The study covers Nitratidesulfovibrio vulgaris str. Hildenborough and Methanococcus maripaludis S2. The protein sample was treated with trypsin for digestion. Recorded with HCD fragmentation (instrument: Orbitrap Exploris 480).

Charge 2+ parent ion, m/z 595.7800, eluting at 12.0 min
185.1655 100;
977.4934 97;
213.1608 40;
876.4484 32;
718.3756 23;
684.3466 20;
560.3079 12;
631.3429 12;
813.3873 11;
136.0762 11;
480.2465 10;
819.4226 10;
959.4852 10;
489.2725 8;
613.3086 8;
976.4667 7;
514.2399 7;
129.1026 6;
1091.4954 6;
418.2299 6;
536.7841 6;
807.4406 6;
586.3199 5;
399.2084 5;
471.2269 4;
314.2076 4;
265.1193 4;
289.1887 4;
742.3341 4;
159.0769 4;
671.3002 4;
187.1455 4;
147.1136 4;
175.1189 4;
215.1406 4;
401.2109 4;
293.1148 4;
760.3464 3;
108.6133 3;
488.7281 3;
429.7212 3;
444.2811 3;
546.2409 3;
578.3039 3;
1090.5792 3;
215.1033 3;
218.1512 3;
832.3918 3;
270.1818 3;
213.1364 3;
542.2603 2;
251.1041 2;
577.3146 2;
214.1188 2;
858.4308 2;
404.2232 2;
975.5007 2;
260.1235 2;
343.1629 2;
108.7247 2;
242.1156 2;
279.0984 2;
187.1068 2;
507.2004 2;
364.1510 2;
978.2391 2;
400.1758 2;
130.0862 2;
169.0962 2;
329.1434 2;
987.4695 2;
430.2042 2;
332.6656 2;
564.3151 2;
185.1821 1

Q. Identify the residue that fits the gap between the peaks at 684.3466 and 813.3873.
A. The gap equals 129.0407 and corresponds to glutamate (E), which has a residue mass of 129.0426.

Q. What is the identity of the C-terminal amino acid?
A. It is arginine (R).

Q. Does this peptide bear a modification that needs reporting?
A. The answer is no.

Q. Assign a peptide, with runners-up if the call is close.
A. VDYEAVDSHR, secure, 99%

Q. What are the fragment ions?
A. 136.0762: Imm-Y, 175.1189: y1, 187.1068: a2, 215.1033: b2, 399.2084: y3, 488.7281: y8^2, 507.2004: b4, 514.2399: y4, 546.2409: y9^2, 613.3086: y5, 684.3466: y6, 813.3873: y7, 976.4667: y8, 1091.4954: y9
Another precursor seems to contribute: VITGTSAAAEAAK (2+, m/z 595.33): 147.1136: y1, 213.1608: b2, 218.1512: y2, 289.1887: y3, 314.2076: b3, 418.2299: y4, 560.3079: y6, 631.3429: y7, 718.3756: y8, 819.4226: y9, 876.4484: y10, 977.4934: y11, 1090.5792: y12